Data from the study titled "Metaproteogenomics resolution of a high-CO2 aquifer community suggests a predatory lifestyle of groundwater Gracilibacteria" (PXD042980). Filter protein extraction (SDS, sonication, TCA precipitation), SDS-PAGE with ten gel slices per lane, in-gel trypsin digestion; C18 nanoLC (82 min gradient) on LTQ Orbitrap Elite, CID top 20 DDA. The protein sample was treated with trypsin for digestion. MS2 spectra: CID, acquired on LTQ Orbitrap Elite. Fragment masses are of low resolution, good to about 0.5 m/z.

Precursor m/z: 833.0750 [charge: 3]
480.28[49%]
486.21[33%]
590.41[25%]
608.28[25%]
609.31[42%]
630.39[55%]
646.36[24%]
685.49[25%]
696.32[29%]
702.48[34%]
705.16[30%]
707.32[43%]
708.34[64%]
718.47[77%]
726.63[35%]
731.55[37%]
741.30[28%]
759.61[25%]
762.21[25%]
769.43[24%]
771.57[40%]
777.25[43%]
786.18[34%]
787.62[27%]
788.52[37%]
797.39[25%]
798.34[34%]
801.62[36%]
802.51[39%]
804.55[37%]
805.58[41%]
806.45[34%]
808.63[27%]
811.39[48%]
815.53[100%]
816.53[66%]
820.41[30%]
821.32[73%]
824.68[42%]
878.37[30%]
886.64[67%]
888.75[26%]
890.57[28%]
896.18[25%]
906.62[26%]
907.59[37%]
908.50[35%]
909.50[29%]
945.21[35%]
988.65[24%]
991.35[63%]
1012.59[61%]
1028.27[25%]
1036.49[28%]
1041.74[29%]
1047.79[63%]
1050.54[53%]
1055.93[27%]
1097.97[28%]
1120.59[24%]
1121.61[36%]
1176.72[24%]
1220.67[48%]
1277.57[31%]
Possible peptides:
1. TSDVAGDGTTTATVLAQ(deam)SIVQEGM(ox)K, probability 0.85
2. TSDVAGDGTTTATVLAQSIVQ(deam)EGM(ox)K, probability 0.10
Mods: deamidation on Q17 and oxidation on M24 | Precursor mass error: +5.2 ppm | Explained intensity: 24% | Cleavages seen: 13 of 24 | Observed mass: 2496.203 Da
What each peak is, taking the likeliest candidate: 1012.59 = y20²⁺; 480.28 = y4; 1220.67 = y11; 707.32 = y6; 907.59 = y8; 731.55 = b16²⁺; 804.55 = b9; 1277.57 = b14; 820.41 = y7; 696.32 = b15²⁺; 1036.49 = y9; 1097.97 = y22²⁺; 890.57 = y8-NH3; 608.28 = y5; 896.18 = b19²⁺; 797.39 = y15²⁺; 646.36 = b7